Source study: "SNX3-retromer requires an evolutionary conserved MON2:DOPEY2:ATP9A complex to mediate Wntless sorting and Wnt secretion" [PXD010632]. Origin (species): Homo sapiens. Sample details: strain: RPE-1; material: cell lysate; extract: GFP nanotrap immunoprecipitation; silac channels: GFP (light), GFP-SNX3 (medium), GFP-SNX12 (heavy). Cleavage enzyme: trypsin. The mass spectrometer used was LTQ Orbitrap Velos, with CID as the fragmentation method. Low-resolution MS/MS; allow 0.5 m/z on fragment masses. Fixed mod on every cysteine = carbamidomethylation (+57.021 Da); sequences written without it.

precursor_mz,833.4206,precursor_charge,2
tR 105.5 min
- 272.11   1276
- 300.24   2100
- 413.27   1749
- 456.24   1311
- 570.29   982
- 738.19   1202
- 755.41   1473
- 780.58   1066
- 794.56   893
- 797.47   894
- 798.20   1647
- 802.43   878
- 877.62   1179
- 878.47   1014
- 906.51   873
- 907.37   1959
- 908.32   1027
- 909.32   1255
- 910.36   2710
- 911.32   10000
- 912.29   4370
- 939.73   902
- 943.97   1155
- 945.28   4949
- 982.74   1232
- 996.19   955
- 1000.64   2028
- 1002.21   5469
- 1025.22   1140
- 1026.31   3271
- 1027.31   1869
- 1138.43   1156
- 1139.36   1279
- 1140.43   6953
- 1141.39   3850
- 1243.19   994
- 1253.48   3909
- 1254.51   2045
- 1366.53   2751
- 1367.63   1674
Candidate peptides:
- WLLLNDPEDTSSGSK[Label:2H(4)] (90%)
Modified residues: a SILAC label on K15
Formula: C72H108[2H]4N18O27
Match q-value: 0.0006
Protein: Myoferlin (MYOF, Q9NZM1)
Location: 299-313
Species: Homo sapiens
Residues the ladder does not order: W1-L2, P7-D9, T10-K15
Matched peaks: 272.11 [a2], 300.24 [b2], 413.27 [b3], 456.24 [y9(2+)], 570.29 [y6], 738.19 [b6-NH3], 755.41 [b6], 911.32 [y9], 912.29 [y9+i], 1026.31 [y10], 1027.31 [y10+i], 1140.43 [y11], 1141.39 [y11+i], 1253.48 [y12], 1254.51 [y12+i], 1366.53 [y13], 1367.63 [y13+i]